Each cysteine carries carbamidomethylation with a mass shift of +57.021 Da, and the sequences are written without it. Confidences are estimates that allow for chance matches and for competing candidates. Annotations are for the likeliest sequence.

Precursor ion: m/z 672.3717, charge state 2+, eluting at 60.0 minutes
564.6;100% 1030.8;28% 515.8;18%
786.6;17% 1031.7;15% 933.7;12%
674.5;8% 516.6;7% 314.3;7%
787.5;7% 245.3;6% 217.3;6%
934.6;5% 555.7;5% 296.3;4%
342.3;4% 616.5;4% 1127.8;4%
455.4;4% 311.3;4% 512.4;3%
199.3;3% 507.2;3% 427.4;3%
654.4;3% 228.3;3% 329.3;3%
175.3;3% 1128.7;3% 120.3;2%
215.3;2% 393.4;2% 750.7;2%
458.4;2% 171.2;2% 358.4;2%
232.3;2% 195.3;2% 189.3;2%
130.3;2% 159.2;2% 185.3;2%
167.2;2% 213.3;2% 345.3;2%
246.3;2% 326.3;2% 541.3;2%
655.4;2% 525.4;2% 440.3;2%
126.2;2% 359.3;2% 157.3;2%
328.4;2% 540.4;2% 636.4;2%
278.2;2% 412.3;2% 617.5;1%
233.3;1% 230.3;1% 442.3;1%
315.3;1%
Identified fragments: 175.3 y1 +R; 232.3 y2 +G; 345.3 y3 +L; 458.4 y4 +L; 616.5 y6 +TG; 786.6 y8 +LG; 933.7 y9 +F; 1030.8 y10 +P; 515.8 y10²⁺; 1127.8 y11 +P; 564.6 y11²⁺; 217.3 b2 +ES; 314.3 b3 +P; 199.3 b2-H2O; 296.3 b3-H2O; 393.4 b4-H2O; 540.4 b5-H2O; 189.3 a2; 120.3 imm(F); 617.5 y6 13C; 787.5 y8 13C; 934.6 y9 13C; 1031.7 y10 13C; 1128.7 y11 13C
Putative IDs: {"ESPPFLGTGLLGR": "secure"}
Modified residues: none
Cleavages seen: 9 of 12
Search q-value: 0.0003
Precursor neutral mass: 1342.729 Da
Order not fixed by the main ion series: E1-S2, L6-G7, T8-G9

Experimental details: The sample material stems from Trypanosoma brucei. Digestion enzyme: trypsin. Measured on Orbitrap Fusion Lumos (HCD). Low-resolution MS/MS; allow 0.5 m/z on fragment masses.